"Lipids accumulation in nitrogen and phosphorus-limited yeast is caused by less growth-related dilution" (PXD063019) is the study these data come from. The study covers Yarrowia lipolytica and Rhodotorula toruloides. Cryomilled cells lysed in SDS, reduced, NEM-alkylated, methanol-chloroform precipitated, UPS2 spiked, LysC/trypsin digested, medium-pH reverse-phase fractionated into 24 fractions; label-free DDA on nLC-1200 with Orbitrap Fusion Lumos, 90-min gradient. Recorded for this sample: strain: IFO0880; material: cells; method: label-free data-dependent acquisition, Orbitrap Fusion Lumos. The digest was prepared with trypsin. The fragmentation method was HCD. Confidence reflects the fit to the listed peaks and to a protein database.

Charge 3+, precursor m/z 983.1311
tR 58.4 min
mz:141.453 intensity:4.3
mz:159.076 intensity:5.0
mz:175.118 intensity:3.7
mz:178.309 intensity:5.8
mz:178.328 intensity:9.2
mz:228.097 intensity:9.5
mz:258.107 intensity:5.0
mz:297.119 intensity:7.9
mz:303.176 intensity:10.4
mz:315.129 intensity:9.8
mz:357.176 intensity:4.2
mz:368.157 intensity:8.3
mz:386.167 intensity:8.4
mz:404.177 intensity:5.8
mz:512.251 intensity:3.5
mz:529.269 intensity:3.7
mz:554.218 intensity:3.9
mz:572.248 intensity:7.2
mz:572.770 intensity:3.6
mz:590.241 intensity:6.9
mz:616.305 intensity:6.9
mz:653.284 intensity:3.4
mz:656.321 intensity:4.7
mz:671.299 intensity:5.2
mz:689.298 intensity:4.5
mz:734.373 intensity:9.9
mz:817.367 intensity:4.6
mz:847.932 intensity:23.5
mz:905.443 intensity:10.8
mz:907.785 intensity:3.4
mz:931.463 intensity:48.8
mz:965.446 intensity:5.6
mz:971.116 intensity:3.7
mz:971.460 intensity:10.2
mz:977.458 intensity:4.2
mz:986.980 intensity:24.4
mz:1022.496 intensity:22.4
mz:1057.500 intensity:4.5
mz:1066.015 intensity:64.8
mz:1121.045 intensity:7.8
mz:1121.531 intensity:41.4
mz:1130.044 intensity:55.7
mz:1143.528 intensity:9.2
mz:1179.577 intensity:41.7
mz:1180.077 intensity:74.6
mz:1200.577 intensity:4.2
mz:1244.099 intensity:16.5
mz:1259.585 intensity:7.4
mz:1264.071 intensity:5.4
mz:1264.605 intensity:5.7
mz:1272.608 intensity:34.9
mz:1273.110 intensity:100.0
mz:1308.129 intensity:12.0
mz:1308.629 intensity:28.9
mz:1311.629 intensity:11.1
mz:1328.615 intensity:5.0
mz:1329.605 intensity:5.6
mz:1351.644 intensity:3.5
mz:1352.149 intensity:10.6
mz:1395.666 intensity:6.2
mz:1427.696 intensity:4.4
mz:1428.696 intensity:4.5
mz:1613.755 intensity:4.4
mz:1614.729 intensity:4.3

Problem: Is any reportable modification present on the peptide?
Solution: No, nothing to report.

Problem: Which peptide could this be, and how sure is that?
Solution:
1. ASSSAGEVQSAYDNLRPAPDMAISPEQR | very high, 99%

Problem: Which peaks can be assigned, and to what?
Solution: 1273.110 y23^2+ isotope; 1180.077 y21^2+ isotope; 1066.015 y19^2+; 1130.044 y20^2+; 931.463 y8; 1179.577 y21^2+; 1121.531 y20-17^2+; 1272.608 y23^2+; 1308.629 y24^2+ isotope; 986.980 y17^2+; 847.932 y15^2+; 1022.496 y18^2+; 1244.099 y22^2+; 1308.129 y24^2+; 1311.629 y12; 905.443 y16^2+; 1352.149 y25^2+ isotope; 303.176 y2; 734.373 y13^2+; 315.129 b4-18; 228.097 b3-18; 386.167 b5-18; 1121.045 y20-18^2+; 616.305 y5; 590.241 b7; 404.177 b5; 671.299 b8-18; 159.076 b2; 258.107 internal EQ; 656.321 y12^2+; 817.367 b9; 1057.500 y19-17^2+; 977.458 parent-17^3+; 357.176 internal EVQ; 529.269 y4; 175.118 y1; 1351.644 y25^2+; 512.251 y4-17

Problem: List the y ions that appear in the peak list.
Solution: y1, y2, y4, y5, y8, y12, y13, y15, y16, y17, y18, y19, y20, y21, y22, y23, y24 and y25.

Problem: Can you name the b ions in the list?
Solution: b2, b5, b7 and b9.

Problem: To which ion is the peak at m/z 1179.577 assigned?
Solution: That's y21^2+ at m/z 1179.577, in other words the last 21 residues (VQSAYDNLRPAPDMAISPEQR), charge 2+.